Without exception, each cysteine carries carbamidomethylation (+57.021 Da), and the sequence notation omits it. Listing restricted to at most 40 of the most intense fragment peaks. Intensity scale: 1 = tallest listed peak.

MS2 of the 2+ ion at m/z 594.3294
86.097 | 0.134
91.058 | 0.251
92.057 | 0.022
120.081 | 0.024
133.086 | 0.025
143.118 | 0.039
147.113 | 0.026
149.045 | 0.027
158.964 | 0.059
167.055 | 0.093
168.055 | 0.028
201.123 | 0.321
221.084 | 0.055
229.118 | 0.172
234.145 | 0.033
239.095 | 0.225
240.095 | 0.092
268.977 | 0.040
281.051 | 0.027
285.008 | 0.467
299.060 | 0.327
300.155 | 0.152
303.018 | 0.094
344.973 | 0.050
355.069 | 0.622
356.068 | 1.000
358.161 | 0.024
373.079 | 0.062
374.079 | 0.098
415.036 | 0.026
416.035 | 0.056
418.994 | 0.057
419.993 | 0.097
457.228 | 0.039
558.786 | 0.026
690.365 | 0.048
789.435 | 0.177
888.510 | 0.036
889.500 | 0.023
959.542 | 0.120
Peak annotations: 147.11 y_1; 234.15 y_2; 690.37 y_6; 789.44 y_7; 888.51 y_8; 959.54 y_9; 229.12 b_2; 300.16 b_3; 201.12 a_2; 358.16 internal DEL; 457.23 internal VDEL; 86.10 imm(L/I); 889.50 y_8 isotope
Suggested sequence: DIAVVDELVSK
Est. probability: 0.99
Molecular formula: C52H90N12O19 | Backbone bonds with an ion: 6 of 10 | From protein: UDP-glucuronosyltransferase (NCAV_1269, A0A2K5AS08) | Organism: Candidatus Nitrosocaldus | Order taken from the database: D1-I2, D6-V9

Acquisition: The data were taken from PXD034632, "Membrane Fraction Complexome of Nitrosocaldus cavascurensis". Species of origin: Candidatus Nitrosocaldus cavascurensis. The sample: material: cell membrane fraction; medium: freshwater medium with 1 mM ammonium chloride and 1 mM pyruvate; setting: bioreactor batch culture at 68 °C, pH 7.0; extract: n-dodecyl-beta-D-maltoside solubilized membrane proteins, blue-native PAGE gel bands. Digestion of the proteins employed trypsin. Measured on Q Exactive HF. These are deconvoluted peaks, so an ion of higher charge, the precursor included, can appear at its 1+ m/z.